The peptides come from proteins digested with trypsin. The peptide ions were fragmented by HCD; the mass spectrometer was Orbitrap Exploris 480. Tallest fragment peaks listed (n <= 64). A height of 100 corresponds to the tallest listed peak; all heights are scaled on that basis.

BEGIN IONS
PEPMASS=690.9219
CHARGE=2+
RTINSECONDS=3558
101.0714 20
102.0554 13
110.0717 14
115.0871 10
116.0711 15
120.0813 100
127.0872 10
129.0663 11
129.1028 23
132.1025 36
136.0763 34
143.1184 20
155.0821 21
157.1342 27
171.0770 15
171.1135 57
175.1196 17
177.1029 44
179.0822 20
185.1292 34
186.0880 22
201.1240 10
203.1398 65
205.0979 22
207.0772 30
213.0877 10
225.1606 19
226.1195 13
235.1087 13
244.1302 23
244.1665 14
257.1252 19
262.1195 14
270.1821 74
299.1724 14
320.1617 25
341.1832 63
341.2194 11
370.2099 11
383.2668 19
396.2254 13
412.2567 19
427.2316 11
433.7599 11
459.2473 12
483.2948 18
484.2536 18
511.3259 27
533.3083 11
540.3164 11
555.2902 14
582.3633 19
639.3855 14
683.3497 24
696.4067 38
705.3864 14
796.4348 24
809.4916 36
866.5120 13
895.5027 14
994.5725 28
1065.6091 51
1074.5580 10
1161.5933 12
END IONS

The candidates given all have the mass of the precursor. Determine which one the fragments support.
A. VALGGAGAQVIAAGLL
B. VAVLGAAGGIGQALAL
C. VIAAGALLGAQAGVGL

Selected: B, VAVLGAAGGIGQALAL. b and y ions with a match: 3 for A, 13 for B and 3 for C.

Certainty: fairly confident, 90%
Fragment assignments: 132.1025 is y1+; 203.1398 is y2+; 171.1135 is b2+; 270.1821 is b3+; 383.2668 is b4+; 511.3259 is b6+; 582.3633 is b7+; 639.3855 is b8+; 696.4067 is b9+; 809.4916 is b10+; 866.5120 is b11+; 994.5725 is b12+; 1065.6091 is b13+; 185.1292 is y2-H2O+; 143.1184 is a2+; 186.0880 is internal AGG; 257.1252 is internal GQA; 299.1724 is internal IGQ; 341.2194 is internal AVLG; 370.2099 is internal IGQA; 101.0714 is imm. Q